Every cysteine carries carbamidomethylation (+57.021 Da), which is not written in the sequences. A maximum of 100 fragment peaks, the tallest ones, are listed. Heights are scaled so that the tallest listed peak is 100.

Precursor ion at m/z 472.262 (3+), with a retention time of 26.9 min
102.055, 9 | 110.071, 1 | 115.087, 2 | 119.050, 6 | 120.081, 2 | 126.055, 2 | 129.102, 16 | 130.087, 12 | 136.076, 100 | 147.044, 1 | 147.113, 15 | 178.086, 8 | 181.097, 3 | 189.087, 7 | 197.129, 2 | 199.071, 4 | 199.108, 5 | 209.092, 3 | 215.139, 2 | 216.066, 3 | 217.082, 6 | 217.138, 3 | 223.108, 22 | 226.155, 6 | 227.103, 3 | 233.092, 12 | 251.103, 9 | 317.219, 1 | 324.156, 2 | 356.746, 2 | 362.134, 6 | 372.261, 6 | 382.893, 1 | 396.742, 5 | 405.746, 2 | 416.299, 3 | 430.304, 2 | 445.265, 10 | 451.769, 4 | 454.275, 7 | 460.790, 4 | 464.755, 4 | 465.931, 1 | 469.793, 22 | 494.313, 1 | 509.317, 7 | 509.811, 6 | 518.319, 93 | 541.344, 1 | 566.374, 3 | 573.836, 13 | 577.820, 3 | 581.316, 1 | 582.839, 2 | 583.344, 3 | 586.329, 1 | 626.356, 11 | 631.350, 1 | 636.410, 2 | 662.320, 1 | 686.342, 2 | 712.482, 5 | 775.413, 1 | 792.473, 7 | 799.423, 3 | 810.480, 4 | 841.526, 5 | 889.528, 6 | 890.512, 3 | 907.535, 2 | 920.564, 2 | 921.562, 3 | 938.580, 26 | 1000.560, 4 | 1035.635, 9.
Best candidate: YSEPPEARIPKK, probability 99%
Modified residues: none
Formula: C64H103N17O19
Calculated monoisotopic mass: 1413.7616 Da
Explained intensity: 78%
Source protein: Smad nuclear-interacting protein 1 (SNIP1, Q8TAD8)
Residues: 246-257
Organism: Homo sapiens
Neutral mass: 1413.764 Da
Fragment annotation: immonium Y at 136.076 | y9^2 at 518.319 | y8 at 938.580 | a2 at 223.108 | y8^2 at 469.793 | y1-H2O at 129.102 | y1 at 147.113 | y10-H2O^2 at 573.836 | b2-H2O at 233.092 | y1-NH3 at 130.087 | y11^2 at 626.356 | b2 at 251.103 | y9 at 1035.635 | immonium E at 102.055 | y9-H2O^2 at 509.317 | internal SE-CO at 189.087 | y9-NH3^2 at 509.811 | internal PK at 226.155 | internal SE at 217.082 | b3-H2O at 362.134 | y3 at 372.261 | y6 at 712.482 | internal EP-CO at 199.108 | y7 at 841.526 | internal SE-H2O at 199.071 | y8-H2O^2 at 460.790 | internal EP-H2O at 209.092 | internal EP at 227.103 | y10^2+i at 583.344 | y8-H2O at 920.564 | internal EPP at 324.156 | y10^2 at 582.839 | y6^2 at 356.746

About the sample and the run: In terms of species, the sample is from Homo sapiens. The sample: strain: U2OS; treatment: hydroxyurea; time: 24 h; extract: His10-SUMO-2 conjugate purification (denaturing). Digestion: trypsin. Fragmentation used: HCD.